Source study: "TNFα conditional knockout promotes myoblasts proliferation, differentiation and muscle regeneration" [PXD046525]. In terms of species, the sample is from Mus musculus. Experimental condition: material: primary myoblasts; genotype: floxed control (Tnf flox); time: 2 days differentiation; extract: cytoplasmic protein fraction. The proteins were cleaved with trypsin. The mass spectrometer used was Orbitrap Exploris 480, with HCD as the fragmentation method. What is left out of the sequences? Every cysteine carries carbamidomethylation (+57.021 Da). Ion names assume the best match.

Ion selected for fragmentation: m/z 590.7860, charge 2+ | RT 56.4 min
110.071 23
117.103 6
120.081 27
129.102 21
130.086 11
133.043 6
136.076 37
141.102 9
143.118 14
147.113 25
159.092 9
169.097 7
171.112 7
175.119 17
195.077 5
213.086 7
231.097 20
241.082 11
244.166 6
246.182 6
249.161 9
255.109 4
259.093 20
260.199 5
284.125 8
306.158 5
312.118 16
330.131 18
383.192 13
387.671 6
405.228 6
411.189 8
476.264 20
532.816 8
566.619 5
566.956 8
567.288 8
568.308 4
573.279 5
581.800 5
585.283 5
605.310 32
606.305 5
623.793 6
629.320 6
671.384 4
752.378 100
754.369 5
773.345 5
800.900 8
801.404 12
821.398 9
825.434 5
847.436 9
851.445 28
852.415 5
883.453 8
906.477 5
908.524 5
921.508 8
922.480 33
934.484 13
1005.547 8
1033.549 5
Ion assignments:
- y1 +R, 175.119
- y2 +M, 306.158
- y3 +V, 405.228
- y4 +A, 476.264
- y5 +E, 605.310
- y6 +F, 752.378
- y7 +V, 851.445
- y8 +A, 922.480
- b2 +EE, 259.093
- b3 +A, 330.131
- b2-H2O, 241.082
- b3-H2O, 312.118
- b4-H2O, 411.189
- a2, 231.097
- internal-AV-CO, 143.118
- internal-AV, 171.112
- immonium F, 120.081
Possible sequences: {"EEAVFEAVMR": 0.99}
PTMs: none
Elemental formula: C51H81N13O17S
Monoisotopic mass: 1179.5594 Da
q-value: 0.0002
Protein match: Kelch-like protein 40 (Klhl40, Q9D783)
Measured neutral mass: 1179.557 Da
Order taken from the database: none